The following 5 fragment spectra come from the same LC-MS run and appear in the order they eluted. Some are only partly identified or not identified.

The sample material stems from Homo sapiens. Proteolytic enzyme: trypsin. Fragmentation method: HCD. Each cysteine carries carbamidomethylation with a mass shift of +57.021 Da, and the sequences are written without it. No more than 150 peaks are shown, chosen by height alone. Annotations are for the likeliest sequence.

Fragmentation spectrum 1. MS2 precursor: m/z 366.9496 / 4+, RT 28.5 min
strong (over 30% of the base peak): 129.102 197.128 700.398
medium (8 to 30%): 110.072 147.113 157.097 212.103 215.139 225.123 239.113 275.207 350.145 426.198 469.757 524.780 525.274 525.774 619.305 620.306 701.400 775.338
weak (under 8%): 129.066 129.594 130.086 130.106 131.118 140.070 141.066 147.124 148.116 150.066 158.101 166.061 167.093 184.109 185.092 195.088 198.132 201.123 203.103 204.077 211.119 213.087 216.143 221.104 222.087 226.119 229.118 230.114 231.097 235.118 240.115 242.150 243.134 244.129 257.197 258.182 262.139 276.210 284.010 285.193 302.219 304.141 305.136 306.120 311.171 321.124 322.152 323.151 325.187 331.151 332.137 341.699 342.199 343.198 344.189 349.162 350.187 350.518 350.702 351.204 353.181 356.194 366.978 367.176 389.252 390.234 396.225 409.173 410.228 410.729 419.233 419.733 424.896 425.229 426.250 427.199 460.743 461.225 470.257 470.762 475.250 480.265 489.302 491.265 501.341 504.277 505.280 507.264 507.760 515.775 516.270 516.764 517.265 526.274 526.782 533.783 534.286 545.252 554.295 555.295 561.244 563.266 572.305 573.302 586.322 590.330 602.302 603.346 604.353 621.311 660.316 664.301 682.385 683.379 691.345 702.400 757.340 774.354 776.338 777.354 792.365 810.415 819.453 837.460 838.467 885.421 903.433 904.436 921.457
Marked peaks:
- y1+ +K, 147.113
- y2+ +K, 275.207
- y3+ +D, 390.234
- y4+ +V, 489.302
- y5+ +N, 603.346
- y6+ +P, 700.398
- y6++, 350.702
- y7+ +H, 837.460
- y7++, 419.233
- y8++ +T, 469.757
- y9++ +Q, 533.783
- y9+++, 356.194
- y10++ +L, 590.330
- b2+ +GV, 157.097
- y1-NH3+, 130.086
- y2-H2O+, 257.197
- y2-NH3+, 258.182
- y2-NH3++, 129.594
- y5-NH3+, 586.322
- y6-H2O+, 682.385
- y6-H2O++, 341.699
- y7-H2O+, 819.453
- y7-H2O++, 410.228
- y9-H2O++, 524.780
- y9-NH3++, 525.274
- a2+, 129.102
- int PN-CO, 184.109
- int VQ[+0.9840]-CO, 201.123
- int TH-CO, 211.119
- int PN, 212.103
- int Q[+0.9840]L-CO, 215.139
- int TH-H2O, 221.104
- int VQ[+0.9840], 229.118
- int QT, 230.114
- int HP, 235.118
- int TH, 239.113
- int LQ, 242.150
- int Q[+0.9840]L, 243.134
- int DK, 244.129
- int PNV, 311.171
- int LQT-H2O, 325.187
- int LQT, 343.198
- int HPN, 349.162
- int PNVD, 426.198
- int VQ[+0.9840]LQ, 470.257
- int PNVDK, 554.295
- immonium H, 110.072
- a2+ iso1, 130.106
- y1+ iso1, 148.116
- b2+ iso1, 158.101
- int Q[+0.9840]L-CO iso1, 216.143
- int TH iso1, 240.115
- y2+ iso1, 276.210
- y6-H2O++ iso1, 342.199
- y6++ iso1, 351.204
- y7-H2O++ iso1, 410.729
- y7++ iso1, 419.733
- int PNVD iso1, 427.199
- y9-NH3++ iso1, 525.774
- y9-NH3++ iso2, 526.274
- y9++ iso1, 534.286
- int PNVDK iso1, 555.295
- y5+ iso1, 604.353
- y6+ iso1, 701.400
- y6+ iso2, 702.400
- y7+ iso1, 838.467
Proposed sequence: GVQ[+0.9840]LQTHPNVDKK
Confidence: strong, 95%
Mods: deamidation on Q3 | Calculated monoisotopic mass: 1463.7732 Da | Protein match: Coatomer subunit delta (ARCN1, P48444)

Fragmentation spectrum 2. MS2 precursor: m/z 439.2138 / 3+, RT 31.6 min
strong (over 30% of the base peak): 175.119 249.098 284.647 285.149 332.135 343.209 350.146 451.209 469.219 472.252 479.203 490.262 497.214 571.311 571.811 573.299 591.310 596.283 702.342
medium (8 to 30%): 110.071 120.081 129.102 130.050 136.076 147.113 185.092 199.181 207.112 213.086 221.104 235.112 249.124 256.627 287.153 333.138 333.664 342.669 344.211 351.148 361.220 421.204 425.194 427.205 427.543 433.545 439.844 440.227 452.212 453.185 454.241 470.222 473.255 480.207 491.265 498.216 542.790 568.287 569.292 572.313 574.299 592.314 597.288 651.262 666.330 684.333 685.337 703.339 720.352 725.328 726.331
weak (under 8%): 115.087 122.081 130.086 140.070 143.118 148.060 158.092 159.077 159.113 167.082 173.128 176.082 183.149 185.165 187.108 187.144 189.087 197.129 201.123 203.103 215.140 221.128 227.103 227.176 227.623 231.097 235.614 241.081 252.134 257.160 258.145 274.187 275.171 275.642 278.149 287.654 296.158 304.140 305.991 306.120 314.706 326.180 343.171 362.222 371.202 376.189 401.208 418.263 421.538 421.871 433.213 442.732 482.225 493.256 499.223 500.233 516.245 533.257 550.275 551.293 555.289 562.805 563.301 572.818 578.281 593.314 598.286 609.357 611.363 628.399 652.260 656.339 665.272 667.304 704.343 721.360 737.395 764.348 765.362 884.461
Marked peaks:
- y1+ +R, 175.119
- y2+ +V, 274.187
- y3+ +S, 361.220
- y4+ +E, 490.262
- y5+ +T, 591.310
- y5++, 296.158
- y6+ +E, 720.352
- b2+ +[-17.0265]-QH, 249.098
- b3+ +T, 350.146
- b4+ +F, 497.214
- b5+ +V, 596.283
- b6+ +E, 725.328
- y1-NH3+, 158.092
- y2-NH3+, 257.160
- y3-H2O+, 343.209
- y4-H2O+, 472.252
- y5-H2O+, 573.299
- y5-H2O++, 287.153
- y6-H2O+, 702.342
- y7-H2O++, 401.208
- b3-H2O+, 332.135
- b4-H2O+, 479.203
- a2+, 221.104
- a4+, 469.219
- a5+, 568.287
- precursor-H2O+++, 433.213
- int SV-CO, 159.113
- int SV, 187.108
- int ET-CO, 203.103
- int ET-H2O, 213.086
- int TF-CO, 221.128
- int ET, 231.097
- int TF, 249.124
- int FVE, 376.189
- immonium H, 110.071
- immonium F, 120.081
- y5-H2O++ iso1, 287.654
- b3-H2O+ iso1, 333.138
- y3-H2O+ iso1, 344.211
- b3+ iso1, 351.148
- y3+ iso1, 362.222
- a4+ iso1, 470.222
- y4-H2O+ iso1, 473.255
- b4-H2O+ iso1, 480.207
- y4+ iso1, 491.265
- b4+ iso1, 498.216
- b4+ iso2, 499.223
- a5+ iso1, 569.292
- y5-H2O+ iso1, 574.299
- y5+ iso1, 592.314
- y5+ iso2, 593.314
- b5+ iso1, 597.288
- b5+ iso2, 598.286
- y6-H2O+ iso1, 703.339
- y6-H2O+ iso2, 704.343
- y6+ iso1, 721.360
- b6+ iso1, 726.331
Proposed sequence: [-17.0265]-QHTFVETESVR
Confidence: very strong, 99%
Mods: cyclisation to pyroglutamate on the N-terminus | Calculated monoisotopic mass: 1314.6204 Da | Protein match: Coatomer subunit delta (ARCN1, P48444)

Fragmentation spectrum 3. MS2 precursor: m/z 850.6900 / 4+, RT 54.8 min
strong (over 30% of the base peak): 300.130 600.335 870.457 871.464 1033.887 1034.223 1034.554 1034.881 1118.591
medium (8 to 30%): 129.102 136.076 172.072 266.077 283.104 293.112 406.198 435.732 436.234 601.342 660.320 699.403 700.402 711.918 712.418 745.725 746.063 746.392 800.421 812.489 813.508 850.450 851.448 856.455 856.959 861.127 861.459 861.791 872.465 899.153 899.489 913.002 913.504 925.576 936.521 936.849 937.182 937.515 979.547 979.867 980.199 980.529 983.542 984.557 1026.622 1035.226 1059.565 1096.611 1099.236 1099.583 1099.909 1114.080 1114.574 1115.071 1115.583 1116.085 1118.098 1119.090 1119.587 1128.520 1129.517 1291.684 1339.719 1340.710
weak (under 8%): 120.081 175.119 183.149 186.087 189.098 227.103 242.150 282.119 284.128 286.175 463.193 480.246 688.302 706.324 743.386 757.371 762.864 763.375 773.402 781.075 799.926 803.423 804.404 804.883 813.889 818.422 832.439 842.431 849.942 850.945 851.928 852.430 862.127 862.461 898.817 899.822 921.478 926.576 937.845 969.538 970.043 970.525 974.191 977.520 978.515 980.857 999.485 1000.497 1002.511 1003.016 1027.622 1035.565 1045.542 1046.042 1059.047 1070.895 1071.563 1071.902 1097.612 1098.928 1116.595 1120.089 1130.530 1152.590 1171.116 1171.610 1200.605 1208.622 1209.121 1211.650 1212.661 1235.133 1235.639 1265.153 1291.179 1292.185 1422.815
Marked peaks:
- y1+ +R, 175.119
- y5+, 660.320
- y6+ +I, 773.402
- y7+ +P, 870.457
- y7++, 435.732
- y8+ +I, 983.542
- y10+ +DI, 1211.650
- y11+ +Q, 1339.719
- y17++, 1045.542
- y18++ +H, 1114.080
- y20++ +Q[+0.9840]L, 1235.133
- y21+++ +I, 861.459
- y22+++ +I, 899.153
- b2+ +NG, 172.072
- b3+ +Q, 300.130
- b4+ +Y, 463.193
- b3-H2O+, 282.119
- b3-NH3+, 283.104
- b20-NH3++, 1200.605
- int YEL, 406.198
- immonium F, 120.081
- immonium Y, 136.076
- y7++ iso1, 436.234
- y21+++ iso1, 861.791
- y21+++ iso2, 862.127
- y21+++ iso3, 862.461
- y7+ iso1, 871.464
- y7+ iso2, 872.465
- y22+++ iso1, 899.489
- y22+++ iso2, 899.822
- y17++ iso1, 1046.042
- y18++ iso1, 1114.574
- y18++ iso2, 1115.071
- y10+ iso1, 1212.661
- y20++ iso1, 1235.639
Proposed sequence: NGQYELIIQ[+0.9840]LHEKEQHVQDIIPINSHFR
Confidence: weak, 55%
Close rivals: NGQYELIIQLHEKEQHVQDIIPINSHFR picked at isotope +1 (weak, 40%)
Protein match: Inositol polyphosphate 5-phosphatase OCRL (OCRL, Q01968)

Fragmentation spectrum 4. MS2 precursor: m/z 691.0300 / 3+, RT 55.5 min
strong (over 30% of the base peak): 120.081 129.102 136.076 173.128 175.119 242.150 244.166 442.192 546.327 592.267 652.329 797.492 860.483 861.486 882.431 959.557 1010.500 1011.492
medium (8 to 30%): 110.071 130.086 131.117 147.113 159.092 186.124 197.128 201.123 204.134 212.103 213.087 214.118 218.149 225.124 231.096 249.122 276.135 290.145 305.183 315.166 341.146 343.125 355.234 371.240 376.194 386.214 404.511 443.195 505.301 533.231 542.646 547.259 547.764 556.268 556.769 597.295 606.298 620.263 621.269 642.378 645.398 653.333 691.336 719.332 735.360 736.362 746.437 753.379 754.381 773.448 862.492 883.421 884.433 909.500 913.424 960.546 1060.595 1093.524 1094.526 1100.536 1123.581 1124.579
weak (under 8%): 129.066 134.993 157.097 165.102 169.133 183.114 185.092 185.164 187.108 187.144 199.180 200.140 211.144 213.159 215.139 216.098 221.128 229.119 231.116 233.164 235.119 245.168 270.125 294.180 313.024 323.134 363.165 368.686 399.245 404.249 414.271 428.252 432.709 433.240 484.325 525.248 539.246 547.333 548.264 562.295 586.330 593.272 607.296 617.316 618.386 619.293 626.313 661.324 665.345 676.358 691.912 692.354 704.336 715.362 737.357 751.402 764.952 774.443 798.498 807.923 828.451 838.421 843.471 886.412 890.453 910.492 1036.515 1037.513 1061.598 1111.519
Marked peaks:
- y1+ +K, 147.113
- y2+ +A, 218.149
- y3+ +S, 305.183
- y4+ +Q, 433.240
- y5+ +L, 546.327
- y6+ +V, 645.398
- y7+ +Q, 773.448
- y8+ +S, 860.483
- y9+ +V, 959.557
- y10+ +T, 1060.595
- b8+, 883.421
- y1-H2O+, 129.102
- y1-NH3+, 130.086
- y2-H2O+, 200.140
- y2-NH3+, 201.123
- y8-NH3+, 843.471
- y11-NH3++, 586.330
- int VSQ, 315.166
- int SQVL, 428.252
- y5+ iso1, 547.333
- y8+ iso1, 861.486
- y8+ iso2, 862.492
- y10+ iso1, 1061.598
Proposed sequence: [+42.0106]-GEDVPLTEQTVSQVLQSAK
Confidence: strong, 90%
Mods: acetylation on the N-terminus | Calculated monoisotopic mass: 2070.0481 Da | Protein match: Coatomer subunit zeta-1 (COPZ1, P61923)

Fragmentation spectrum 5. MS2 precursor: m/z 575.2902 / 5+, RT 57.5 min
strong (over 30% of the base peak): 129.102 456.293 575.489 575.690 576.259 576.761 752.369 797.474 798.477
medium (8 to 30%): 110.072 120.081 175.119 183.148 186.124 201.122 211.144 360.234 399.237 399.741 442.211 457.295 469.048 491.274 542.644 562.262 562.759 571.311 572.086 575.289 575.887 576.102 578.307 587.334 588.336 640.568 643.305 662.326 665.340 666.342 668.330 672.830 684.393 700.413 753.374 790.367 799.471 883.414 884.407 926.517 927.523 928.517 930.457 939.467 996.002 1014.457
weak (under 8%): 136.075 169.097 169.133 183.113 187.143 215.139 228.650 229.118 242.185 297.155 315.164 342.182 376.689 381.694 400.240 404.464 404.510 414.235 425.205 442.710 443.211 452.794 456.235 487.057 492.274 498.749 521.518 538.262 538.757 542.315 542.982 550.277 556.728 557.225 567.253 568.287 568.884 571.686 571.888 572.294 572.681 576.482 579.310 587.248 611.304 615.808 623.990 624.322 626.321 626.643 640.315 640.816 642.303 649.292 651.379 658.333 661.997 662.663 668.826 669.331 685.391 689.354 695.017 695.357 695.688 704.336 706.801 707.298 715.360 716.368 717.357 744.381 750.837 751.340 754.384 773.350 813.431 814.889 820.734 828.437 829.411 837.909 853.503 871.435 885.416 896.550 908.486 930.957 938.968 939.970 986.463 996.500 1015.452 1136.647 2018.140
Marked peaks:
- y1+ +R, 175.119
- y3+ +GK, 360.234
- y4+ +M, 491.274
- y5+ +S, 578.307
- y6+ +S, 665.340
- y7+ +S, 752.369
- y7++, 376.689
- y8+ +M, 883.414
- y8++, 442.211
- y9++ +I, 498.749
- y12++ +GET, 642.303
- y18+++, 661.997
- y19+++ +V, 695.017
- y24^5, 538.262
- b2+ +GK, 186.124
- b3+ +E, 315.164
- b4+ +V, 414.235
- b6+ +DN, 643.305
- b7+ +F, 790.367
- b17++, 938.968
- b17+++, 626.321
- b2-NH3+, 169.097
- b3-H2O+, 297.155
- b7-NH3+, 773.350
- b8-H2O+, 871.435
- b9-H2O+, 986.463
- b17-NH3++, 930.457
- precursor-H2O^5, 571.686
- precursor-NH3^5, 571.888
- precursor^5, 575.289
- immonium F, 120.081
- y8++ iso1, 442.710
- y8++ iso2, 443.211
- y4+ iso1, 492.274
- precursor-NH3^5 iso1, 572.086
- precursor^5 iso1, 575.489
- precursor^5 iso2, 575.690
- precursor^5 iso3, 575.887
- y5+ iso1, 579.310
- y6+ iso1, 666.342
- y7+ iso1, 753.374
- y7+ iso2, 754.384
- b17-NH3++ iso1, 930.957
- b17++ iso1, 939.467
- b17++ iso2, 939.970
Proposed sequence: GKEVDNFVDKLKSEGETIMSSSMGKR
Confidence: very strong, 99%
Mods: none | Calculated monoisotopic mass: 2871.4106 Da | Protein match: Coatomer subunit delta (ARCN1, P48444)